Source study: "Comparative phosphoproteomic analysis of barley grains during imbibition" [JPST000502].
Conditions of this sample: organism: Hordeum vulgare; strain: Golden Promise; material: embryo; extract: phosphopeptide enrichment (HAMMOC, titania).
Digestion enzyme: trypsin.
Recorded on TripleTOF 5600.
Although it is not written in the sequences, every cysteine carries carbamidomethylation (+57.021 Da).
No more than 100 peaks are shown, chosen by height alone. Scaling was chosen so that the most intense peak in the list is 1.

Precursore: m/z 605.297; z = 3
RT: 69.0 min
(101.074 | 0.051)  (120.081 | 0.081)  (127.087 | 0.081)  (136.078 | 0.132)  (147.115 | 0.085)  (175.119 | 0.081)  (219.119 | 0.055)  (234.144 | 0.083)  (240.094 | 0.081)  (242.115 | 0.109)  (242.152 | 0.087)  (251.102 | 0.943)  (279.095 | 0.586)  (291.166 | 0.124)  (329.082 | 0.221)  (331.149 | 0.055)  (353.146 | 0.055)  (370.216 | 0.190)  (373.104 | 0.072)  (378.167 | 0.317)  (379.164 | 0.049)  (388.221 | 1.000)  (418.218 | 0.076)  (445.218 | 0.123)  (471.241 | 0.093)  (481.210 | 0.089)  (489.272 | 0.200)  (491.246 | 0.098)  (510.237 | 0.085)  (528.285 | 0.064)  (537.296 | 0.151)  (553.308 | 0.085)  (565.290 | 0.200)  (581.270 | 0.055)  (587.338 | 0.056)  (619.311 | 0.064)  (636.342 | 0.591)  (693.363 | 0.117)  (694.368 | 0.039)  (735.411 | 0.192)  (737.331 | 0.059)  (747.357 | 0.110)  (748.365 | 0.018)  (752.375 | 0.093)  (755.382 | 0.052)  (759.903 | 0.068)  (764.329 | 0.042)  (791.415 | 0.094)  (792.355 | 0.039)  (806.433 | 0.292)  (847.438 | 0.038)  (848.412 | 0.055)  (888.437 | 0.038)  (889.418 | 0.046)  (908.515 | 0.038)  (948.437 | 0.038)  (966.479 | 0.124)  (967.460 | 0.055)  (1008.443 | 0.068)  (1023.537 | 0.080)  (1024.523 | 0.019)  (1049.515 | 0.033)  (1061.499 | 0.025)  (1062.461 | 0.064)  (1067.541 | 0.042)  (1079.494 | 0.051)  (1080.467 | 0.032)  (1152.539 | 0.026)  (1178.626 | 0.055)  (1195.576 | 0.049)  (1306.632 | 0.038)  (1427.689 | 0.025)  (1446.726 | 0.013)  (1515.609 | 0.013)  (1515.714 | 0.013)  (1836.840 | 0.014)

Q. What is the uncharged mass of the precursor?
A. Take the m/z, subtract 1.00728, multiply what remains by 3, and you get 1812.869 Da.

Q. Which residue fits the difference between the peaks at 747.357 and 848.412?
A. Difference 101.055, in line with threonine (T) (residue mass 101.048).

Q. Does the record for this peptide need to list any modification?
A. No modifications to list.

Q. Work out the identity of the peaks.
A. 147.12 (y1+ +K); 234.14 (y2+ +S); 291.17 (y3+ +G); 388.22 (y4+ +P); 489.27 (y5+ +T); 636.34 (y6+ +F); 735.41 (y7+ +V); 806.43 (y8+ +A); 966.48 (y9+ +C); 1067.54 (y10+ +T); 1195.58 (y11+ +Q); 279.10 (b2+ +DY); 378.17 (b3+ +V); 491.25 (b4+ +L); 619.31 (b5+ +Q); 747.36 (b6+ +Q); 848.41 (b7+ +T); 1008.44 (b8+ +C); 1079.49 (b9+ +A); 370.22 (y4-H2O+); 1049.52 (y10-H2O+); 1306.63 (y12-NH3+); 1062.46 (b9-NH3+); 251.10 (a2+); 242.12 (internal-PGS); 242.15 (internal-LQ); 120.08 (imm(F)); 136.08 (imm(Y)); 748.37 (b6+ iso1)

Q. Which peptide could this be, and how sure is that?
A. {"DYVLQQTCAVFTPGSK": "99%"}

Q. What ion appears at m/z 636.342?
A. m/z 636.342 is labelled y6+, which refers to the last 6 residues (FTPGSK), charge 1+.